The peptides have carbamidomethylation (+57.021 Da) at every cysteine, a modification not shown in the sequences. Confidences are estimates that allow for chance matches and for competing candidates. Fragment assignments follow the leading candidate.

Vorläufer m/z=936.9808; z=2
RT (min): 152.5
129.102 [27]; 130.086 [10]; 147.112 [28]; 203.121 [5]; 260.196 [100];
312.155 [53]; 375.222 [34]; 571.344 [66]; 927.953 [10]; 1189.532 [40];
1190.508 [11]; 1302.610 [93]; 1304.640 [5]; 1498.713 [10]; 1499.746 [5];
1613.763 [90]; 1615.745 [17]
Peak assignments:
147.112 y1+
260.196 y2+
375.222 y3+
571.344 y5+
1189.532 b10+
1302.610 b11+
1613.763 b14+
129.102 y1-H2O+
130.086 y1-NH3+
203.121 a2+
312.155 int. PVD
Peptide candidates:
#1 MVEMLNRGEELPVDLK, probable, 90%
Calculated mass: 1871.9485 Da; Backbone bonds with an ion: 5 of 15; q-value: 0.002; Species: Pseudomonas putida; Precursor neutral mass: 1871.947 Da; Order taken from the database: M1-E10, P12-V13

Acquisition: Taxon: Pseudomonas putida KT2440. Experimental condition: strain: PaW85 (KT2440 isogenic); material: whole cells; genotype: rluA deletion; medium: M9 glucose + casamino acids; time: mid-log phase. The sample was digested using trypsin. The instrument was LTQ Orbitrap XL.